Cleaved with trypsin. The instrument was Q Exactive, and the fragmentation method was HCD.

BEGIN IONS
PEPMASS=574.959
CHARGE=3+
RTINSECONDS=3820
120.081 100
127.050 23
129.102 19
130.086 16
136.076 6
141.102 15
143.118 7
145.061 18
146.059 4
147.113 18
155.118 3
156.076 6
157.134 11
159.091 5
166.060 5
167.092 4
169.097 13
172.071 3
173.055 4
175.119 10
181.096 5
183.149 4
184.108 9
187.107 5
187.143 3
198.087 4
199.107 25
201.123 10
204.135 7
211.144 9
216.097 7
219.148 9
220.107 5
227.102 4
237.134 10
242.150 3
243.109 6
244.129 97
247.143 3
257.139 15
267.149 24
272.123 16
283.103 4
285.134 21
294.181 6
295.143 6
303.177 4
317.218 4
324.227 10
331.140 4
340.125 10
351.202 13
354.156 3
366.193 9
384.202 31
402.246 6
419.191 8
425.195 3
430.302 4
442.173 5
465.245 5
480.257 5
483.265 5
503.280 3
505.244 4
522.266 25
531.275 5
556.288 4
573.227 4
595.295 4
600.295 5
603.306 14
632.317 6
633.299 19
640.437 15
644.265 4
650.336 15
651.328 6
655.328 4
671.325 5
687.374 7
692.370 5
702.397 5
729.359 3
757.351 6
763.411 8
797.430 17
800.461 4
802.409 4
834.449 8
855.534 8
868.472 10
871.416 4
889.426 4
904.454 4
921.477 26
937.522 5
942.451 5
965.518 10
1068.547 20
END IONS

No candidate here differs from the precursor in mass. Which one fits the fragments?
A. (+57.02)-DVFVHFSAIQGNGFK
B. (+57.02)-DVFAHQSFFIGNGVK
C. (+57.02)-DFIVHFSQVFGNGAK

A fits best.

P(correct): 90%
Marked peaks: 120.08 [imm(F)]; 129.10 [y1-H2O]; 130.09 [y1-NH3]; 145.06 [a1]; 147.11 [y1]; 172.07 [int(GN)]; 173.06 [b1]; 219.15 [int(VF-CO)]; 237.13 [int(VH)]; 242.15 [int(IQ)]; 244.13 [a2]; 247.14 [int(VF)]; 257.14 [int(HF-CO)]; 272.12 [b2]; 285.13 [int(HF)]; 294.18 [y2]; 351.20 [y3]; 384.20 [int(FVH)]; 419.19 [b3]; 465.25 [y4]; 505.24 [y5-NH3]; 522.27 [y5]; 603.31 [y11^2+]; 633.30 [y6-NH3]; 763.41 [y7]; 834.45 [y8]; 871.42 [b7-H2O]; 889.43 [b7]; 904.45 [y9-NH3]; 921.48 [y9]; 942.45 [b8-H2O]; 1068.55 [y10]